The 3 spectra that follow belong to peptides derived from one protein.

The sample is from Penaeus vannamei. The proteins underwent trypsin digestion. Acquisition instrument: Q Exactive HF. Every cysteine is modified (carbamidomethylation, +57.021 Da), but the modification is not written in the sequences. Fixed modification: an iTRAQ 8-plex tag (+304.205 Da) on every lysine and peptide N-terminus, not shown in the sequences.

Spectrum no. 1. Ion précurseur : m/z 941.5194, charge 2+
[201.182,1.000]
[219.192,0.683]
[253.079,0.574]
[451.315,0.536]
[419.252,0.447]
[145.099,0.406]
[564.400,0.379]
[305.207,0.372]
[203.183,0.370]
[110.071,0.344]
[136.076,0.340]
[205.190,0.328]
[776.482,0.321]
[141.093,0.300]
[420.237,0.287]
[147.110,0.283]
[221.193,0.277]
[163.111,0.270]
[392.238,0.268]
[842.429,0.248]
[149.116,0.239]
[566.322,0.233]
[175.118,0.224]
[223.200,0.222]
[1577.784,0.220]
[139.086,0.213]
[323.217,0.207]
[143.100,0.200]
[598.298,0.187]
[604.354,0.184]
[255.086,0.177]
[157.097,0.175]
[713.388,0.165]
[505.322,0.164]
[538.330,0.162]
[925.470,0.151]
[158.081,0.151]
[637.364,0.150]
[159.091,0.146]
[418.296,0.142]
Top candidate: NFFETYPDLK
Assignment confidence: near certain, 99%
Matched peaks: 136.08 [imm(Y)], 419.25 [b1], 451.32 [y1], 538.33 [a2], 564.40 [y2], 566.32 [b2], 713.39 [b3], 776.48 [y4], 842.43 [b4], 925.47 [b5-H2O]

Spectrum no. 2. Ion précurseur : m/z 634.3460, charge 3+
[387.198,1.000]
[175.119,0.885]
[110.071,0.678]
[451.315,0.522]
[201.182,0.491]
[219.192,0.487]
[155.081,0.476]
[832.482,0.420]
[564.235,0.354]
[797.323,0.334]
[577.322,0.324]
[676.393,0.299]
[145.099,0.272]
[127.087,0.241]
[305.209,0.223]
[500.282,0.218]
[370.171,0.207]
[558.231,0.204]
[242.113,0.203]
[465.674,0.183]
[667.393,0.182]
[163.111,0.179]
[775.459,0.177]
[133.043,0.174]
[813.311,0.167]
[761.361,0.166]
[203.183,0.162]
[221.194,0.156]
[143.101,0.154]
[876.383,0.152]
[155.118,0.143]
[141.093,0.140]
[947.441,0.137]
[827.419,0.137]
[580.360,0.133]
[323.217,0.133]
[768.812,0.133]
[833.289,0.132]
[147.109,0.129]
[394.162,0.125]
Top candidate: GNTVVGIECSEK
Assignment confidence: near certain, 99%
Matched peaks: 133.04 [imm(C(cam))], 451.32 [y1], 577.32 [b3], 580.36 [y2], 667.39 [y3], 676.39 [b4], 775.46 [b5], 827.42 [y4], 832.48 [b6]

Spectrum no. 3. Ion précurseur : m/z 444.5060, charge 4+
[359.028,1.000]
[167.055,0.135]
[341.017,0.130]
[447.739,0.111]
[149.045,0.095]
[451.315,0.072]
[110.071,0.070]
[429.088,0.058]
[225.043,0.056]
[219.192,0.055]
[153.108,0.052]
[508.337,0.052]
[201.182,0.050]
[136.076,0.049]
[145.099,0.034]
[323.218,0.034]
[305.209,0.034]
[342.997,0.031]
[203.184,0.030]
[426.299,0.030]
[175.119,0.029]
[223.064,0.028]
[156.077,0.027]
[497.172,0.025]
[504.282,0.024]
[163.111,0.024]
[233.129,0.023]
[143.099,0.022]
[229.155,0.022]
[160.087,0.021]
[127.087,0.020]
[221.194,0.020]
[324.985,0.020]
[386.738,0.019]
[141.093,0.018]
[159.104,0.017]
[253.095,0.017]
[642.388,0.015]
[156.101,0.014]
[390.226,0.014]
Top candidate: HTVHDLPYGK
Assignment confidence: near certain, 99%
Matched peaks: 110.07 [imm(H)], 136.08 [imm(Y)], 390.23 [b4^2], 447.74 [b5^2], 451.32 [y1], 504.28 [b6^2], 508.34 [y2], 642.39 [b3]

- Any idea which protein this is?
  Putative thiopurine S-methyltransferase isoform X1 (C7M84_021880, A0A423UBD6).

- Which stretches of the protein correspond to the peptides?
  GNTVVGIECSEK (128-139), NFFETYPDLK (143-152), HTVHDLPYGK (153-162).

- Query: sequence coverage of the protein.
  Covered residues: 32/284 (11%).